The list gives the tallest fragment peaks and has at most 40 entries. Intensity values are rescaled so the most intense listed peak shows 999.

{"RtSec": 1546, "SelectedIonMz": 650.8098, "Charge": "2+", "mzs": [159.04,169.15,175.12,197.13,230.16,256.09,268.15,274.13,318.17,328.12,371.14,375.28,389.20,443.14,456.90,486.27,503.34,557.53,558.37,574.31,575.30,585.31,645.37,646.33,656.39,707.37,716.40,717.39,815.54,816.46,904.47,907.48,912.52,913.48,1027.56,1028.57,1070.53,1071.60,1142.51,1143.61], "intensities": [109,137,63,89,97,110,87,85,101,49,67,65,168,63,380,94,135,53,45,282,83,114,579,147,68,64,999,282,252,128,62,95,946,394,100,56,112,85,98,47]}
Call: ASDDPVAAAQAER
Confidence in the match: 99%
Mods: none; Molecular formula: C52H85N17O22; Calculated monoisotopic mass: 1299.6055 Da; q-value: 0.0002; Precursor neutral mass: 1299.605 Da
Labelled peaks: 159.04: b2; 175.12: y1; 256.09: b3-H2O; 274.13: b3; 371.14: b4-H2O; 375.28: y3; 389.20: b4; 456.90: y9²⁺; 486.27: b5 or y4-NH3; 503.34: y4; 574.31: y5; 575.30: y5 M+1; 585.31: b6; 645.37: y6; 646.33: y6 M+1; 656.39: b7; 716.40: y7; 717.39: y7 M+1; 815.54: y8; 816.46: y8 M+1; 912.52: y9; 913.48: y9 M+1; 1027.56: y10; 1028.57: y10 M+1; 1142.51: y11; 1143.61: y11 M+1

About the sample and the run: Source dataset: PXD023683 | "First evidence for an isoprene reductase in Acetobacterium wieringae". Conditions of this sample: organism: enrichment culture (Acetobacterium wieringae and Comamonas sp.); material: cells; medium: H2/bicarbonate minimal medium; treatment: no isoprene; time: 10 days. Protein cleavage by trypsin. Recorded with HCD fragmentation (instrument: Orbitrap Fusion Lumos). Low-resolution MS/MS; allow 0.5 m/z on fragment masses.